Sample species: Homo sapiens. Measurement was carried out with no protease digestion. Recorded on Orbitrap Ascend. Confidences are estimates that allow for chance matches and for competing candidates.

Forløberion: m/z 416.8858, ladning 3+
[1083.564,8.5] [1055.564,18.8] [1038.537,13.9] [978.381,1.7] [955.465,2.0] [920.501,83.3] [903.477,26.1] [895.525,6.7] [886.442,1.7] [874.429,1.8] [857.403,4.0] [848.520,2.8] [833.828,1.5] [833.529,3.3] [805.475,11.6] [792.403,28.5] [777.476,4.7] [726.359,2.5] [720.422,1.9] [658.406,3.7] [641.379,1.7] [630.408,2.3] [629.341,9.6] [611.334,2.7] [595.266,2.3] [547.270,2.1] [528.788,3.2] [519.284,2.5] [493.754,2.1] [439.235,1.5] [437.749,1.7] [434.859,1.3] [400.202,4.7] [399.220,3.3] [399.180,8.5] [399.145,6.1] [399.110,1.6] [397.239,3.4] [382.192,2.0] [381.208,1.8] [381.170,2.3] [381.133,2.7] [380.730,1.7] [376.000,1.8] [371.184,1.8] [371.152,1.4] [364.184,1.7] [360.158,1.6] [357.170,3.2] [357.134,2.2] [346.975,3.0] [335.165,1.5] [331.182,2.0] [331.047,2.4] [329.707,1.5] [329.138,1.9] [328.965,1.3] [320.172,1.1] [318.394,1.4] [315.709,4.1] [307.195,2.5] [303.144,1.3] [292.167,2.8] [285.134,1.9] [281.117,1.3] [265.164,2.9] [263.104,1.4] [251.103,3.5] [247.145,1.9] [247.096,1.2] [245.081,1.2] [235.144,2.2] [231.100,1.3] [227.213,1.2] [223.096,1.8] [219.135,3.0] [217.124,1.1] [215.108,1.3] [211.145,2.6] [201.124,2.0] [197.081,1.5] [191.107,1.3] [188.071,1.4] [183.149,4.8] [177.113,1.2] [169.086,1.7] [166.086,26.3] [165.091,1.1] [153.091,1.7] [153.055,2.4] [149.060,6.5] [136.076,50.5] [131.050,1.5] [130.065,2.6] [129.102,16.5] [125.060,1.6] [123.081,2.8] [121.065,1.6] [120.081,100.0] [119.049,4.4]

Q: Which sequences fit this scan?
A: KYRPLFDYF
How sure: 0.99

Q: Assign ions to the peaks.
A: y1 +F = 166.086; b2 +KY = 292.167; b5 +RPL = 658.406; b5^2+ = 329.707; b6 +F = 805.475; b7 +D = 920.501; b8 +Y = 1083.564; b5-17 = 641.379; b7-17 = 903.477; a5 = 630.408; a6 = 777.476; a8 = 1055.564; internal-PL-28 = 183.149; internal-PL = 211.145; internal-FD = 263.104; internal-YR = 320.172; imm. F = 120.081; imm. Y = 136.076

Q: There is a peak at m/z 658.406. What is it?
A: Ion: b5. m/z: 658.406. Corresponds to the first 5 residues (KYRPL), charge 1+.

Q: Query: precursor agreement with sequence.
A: The mass error is +1.3 ppm, as the calculated m/z is 416.8852.